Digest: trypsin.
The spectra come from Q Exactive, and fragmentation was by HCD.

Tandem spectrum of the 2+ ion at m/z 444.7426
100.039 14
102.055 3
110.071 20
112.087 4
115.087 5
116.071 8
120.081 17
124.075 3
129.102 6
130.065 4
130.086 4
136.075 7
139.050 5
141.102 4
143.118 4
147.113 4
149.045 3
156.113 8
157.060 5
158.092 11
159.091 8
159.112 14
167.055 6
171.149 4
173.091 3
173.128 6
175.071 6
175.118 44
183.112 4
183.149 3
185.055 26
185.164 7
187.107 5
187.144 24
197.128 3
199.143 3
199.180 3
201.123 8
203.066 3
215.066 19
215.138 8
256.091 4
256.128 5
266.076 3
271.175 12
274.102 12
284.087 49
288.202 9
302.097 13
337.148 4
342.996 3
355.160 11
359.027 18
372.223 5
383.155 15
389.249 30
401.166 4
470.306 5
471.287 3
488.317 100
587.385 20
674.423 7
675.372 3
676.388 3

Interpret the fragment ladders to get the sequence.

The precursor's neutral mass is 887.471 Da, given m/z 444.7426 and charge 2+.

In the y series, reading runs from the C-terminus and begins at water plus a proton (19.018):
y1 175.118: +156.100 = R
y2 288.202: +113.084 = L/I
y3 389.249: +101.047 = T
y4 488.317: +99.068 = V
y5 587.385: +99.068 = V
y6 674.423: +87.038 = S
From the end of the y ladder to the whole peptide (MH+): 214.05 = a stretch that the mass alone does not identify

From the N-terminus, the b series, with one proton (1.007) as its origin:
b1 100.039: +99.032 = G with the terminal +42.01
b2 215.066: +115.027 = D
b3 302.097: +87.031 = S
b4 401.166: +99.069 = V

matched_peptide = [Acetyl]-GDSVVTIR; calculated_mass = 887.471 Da. Caveat: nothing in these steps tells L from I.

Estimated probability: 99%
Assignments: 175.118 y1; 288.202 y2; 389.249 y3; 488.317 y4; 587.385 y5; 674.423 y6; 100.039 b1; 215.066 b2; 302.097 b3; 401.166 b4; 158.092 y1-NH3; 271.175 y2-NH3; 372.223 y3-NH3; 470.306 y4-H2O; 471.287 y4-NH3; 284.087 b3-H2O; 383.155 b4-H2O; 274.102 a3; 159.112 int SV-CO; 171.149 int VV-CO; 173.128 int VT-CO; 175.071 int DS-CO; 183.112 int VT-H2O; 185.055 int DS-H2O; 187.107 int SV; 187.144 int TI-CO; 197.128 int TI-H2O; 199.143 int VV; 201.123 int VT; 203.066 int DS; 215.138 int TI; 112.087 immonium R-NH3